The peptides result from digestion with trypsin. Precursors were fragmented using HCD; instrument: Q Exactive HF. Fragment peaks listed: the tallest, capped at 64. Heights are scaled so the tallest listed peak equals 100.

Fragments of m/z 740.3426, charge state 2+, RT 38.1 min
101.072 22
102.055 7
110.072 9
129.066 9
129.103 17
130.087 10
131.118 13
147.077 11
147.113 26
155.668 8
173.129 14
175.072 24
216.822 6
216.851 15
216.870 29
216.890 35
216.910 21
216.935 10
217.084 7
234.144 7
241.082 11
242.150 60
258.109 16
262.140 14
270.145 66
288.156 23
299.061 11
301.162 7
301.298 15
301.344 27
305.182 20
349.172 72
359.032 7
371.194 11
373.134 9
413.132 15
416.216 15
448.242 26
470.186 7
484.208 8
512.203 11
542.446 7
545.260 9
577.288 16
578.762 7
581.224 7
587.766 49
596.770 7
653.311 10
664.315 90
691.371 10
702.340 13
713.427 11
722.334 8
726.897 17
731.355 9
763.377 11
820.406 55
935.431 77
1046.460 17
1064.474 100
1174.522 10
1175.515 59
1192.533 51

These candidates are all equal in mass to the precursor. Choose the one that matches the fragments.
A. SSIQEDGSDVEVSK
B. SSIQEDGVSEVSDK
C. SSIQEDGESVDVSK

B
b and y ions matched in the spectrum: 13 for A, 17 for B and 14 for C.

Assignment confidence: near certain, 99%
Peak assignments: y10 at 1064.474 | y6 at 664.315 | y9 at 935.431 | y3 at 349.172 | b3-H2O at 270.145 | int. IQ at 242.150 | y11-NH3 at 1175.515 | y8 at 820.406 | y11 at 1192.533 | y11-H2O++ at 587.766 | y1 at 147.113 | y4 at 448.242 | b2 at 175.072 | b3 at 288.156 | imm Q at 101.072 | y10-H2O at 1046.460 | y1-H2O at 129.103 | y5 at 577.288 | int. QE at 258.109 | b4 at 416.216 | y2 at 262.140 | int. IQE at 371.194 | y7 at 763.377 | a2 at 147.077 | y11-H2O at 1174.522 | y1-NH3 at 130.087 | y12++ at 653.311 | int. QED at 373.134 | b5 at 545.260 | int. SE at 217.084 | imm E at 102.055 | y11++ at 596.770